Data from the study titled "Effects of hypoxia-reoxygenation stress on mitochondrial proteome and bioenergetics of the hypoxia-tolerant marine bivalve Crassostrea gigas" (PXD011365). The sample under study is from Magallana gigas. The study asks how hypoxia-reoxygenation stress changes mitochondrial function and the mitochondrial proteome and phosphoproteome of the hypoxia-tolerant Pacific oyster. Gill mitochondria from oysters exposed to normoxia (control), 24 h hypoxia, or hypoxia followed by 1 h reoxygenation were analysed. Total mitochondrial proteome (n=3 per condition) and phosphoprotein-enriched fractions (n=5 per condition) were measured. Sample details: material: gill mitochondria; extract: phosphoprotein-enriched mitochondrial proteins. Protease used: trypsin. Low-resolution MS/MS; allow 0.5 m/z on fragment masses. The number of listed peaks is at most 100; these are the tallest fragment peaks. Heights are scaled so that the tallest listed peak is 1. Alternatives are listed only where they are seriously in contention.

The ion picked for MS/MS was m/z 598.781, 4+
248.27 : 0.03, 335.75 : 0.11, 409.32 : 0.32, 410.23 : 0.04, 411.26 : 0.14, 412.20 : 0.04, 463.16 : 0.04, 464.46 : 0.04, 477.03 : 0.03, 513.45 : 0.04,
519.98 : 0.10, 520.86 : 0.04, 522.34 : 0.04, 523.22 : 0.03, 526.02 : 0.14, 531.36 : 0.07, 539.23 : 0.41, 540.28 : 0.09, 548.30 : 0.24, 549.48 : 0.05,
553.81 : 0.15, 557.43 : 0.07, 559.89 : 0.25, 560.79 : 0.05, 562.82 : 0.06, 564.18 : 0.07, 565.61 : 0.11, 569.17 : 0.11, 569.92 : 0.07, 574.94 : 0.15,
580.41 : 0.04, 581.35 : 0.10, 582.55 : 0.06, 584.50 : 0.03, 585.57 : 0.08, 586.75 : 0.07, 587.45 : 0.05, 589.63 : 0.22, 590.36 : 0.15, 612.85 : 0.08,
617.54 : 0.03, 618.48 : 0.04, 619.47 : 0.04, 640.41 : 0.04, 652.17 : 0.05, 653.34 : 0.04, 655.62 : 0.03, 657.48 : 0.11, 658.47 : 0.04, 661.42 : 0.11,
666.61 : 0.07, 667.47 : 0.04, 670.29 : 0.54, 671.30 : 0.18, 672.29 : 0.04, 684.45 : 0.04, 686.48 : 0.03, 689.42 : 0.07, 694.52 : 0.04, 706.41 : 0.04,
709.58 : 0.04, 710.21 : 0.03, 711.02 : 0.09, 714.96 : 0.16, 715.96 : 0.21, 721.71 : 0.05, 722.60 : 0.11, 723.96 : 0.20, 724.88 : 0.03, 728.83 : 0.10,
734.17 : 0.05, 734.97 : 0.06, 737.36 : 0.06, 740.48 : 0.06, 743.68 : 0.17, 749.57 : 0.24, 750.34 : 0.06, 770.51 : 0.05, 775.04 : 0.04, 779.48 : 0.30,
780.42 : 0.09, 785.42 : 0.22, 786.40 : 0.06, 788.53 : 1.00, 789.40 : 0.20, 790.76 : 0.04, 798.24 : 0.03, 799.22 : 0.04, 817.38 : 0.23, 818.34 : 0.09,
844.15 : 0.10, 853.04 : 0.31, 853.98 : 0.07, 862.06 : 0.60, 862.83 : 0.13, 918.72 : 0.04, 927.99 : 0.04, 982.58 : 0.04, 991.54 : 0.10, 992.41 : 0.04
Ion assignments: 248.27 -> y2 | 411.26 -> y3 | 539.23 -> y4 | 670.29 -> y5 | 335.75 -> y5^2 | 817.38 -> y6 | 409.32 -> y6^2 | 723.96 -> b13^2 | 788.53 -> b14^2 | 526.02 -> b14^3 | 862.06 -> b15^2 | 991.54 -> b17^2 | 661.42 -> b17^3 | 548.30 -> b10-H2O^2 | 657.48 -> b12-H2O^2 | 714.96 -> b13-H2O^2 | 779.48 -> b14-H2O^2 | 853.04 -> b15-H2O^2 | 412.20 -> y3 iso1 | 540.28 -> y4 iso1 | 671.30 -> y5 iso1 | 818.34 -> y6 iso1
Candidates, best first: {"ELDKDGDKLVSMDEFMQYTK": "99%"}
Monoisotopic mass: 2391.0974 Da
Bonds covered: 6 of 19
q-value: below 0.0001
Order taken from the database: E1-D13, T19-K20